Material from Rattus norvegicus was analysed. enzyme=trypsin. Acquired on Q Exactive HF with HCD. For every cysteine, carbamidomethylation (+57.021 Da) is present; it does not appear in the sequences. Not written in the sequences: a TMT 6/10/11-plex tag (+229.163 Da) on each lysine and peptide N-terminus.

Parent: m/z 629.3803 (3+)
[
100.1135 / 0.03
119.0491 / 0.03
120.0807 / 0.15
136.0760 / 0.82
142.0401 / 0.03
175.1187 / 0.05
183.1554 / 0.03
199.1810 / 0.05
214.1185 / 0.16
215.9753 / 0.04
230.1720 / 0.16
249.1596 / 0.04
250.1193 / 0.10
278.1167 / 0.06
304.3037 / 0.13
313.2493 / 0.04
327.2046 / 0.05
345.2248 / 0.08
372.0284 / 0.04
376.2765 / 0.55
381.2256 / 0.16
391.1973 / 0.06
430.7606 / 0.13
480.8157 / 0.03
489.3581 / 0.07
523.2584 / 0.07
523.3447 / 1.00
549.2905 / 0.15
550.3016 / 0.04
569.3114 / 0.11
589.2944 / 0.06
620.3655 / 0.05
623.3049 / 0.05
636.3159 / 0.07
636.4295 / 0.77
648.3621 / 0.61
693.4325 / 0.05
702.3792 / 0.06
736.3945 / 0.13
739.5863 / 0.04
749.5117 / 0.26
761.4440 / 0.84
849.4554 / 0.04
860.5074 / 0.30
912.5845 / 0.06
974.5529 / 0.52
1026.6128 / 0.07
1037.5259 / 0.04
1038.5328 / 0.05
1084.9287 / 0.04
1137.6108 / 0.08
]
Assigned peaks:
120.0807 imm(F)
136.0760 imm(Y)
214.1185 internal VN
230.1720 cleaved tag
327.2046 internal LVN
376.2765 y1
391.1973 internal NYL
523.3447 y2
549.2905 b3
620.3655 a4
636.4295 y3
648.3621 b4
749.5117 y4
761.4440 b5
860.5074 b6
912.5845 y5
974.5529 b7
1026.6128 y6
1137.6108 b8
Putative peptide: TSMVLVNYLLFK
Chance of being right: 0.99
Modifications: only the fixed ones | Error: +2.0 ppm | Bond coverage: 9 of 11 | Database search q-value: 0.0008 | Observed mass: 1885.119 Da | Order taken from the database: T1-M3